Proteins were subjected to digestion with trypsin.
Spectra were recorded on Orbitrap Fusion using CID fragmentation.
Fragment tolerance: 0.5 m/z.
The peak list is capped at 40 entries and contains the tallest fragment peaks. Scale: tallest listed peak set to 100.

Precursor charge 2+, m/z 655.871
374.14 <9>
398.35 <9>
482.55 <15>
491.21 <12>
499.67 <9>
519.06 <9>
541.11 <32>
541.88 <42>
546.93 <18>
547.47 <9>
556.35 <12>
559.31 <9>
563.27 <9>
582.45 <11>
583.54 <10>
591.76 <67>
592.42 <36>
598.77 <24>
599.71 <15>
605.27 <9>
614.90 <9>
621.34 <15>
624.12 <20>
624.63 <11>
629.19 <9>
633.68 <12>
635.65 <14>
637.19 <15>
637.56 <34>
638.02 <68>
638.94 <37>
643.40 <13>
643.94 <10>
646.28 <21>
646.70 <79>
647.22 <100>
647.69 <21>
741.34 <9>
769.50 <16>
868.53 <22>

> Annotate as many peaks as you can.
647.22 p-H2O++, 868.53 y7, 769.50 y6, 374.14 y3

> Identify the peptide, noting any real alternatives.
TVELVEEHKVK (confidence 0.99)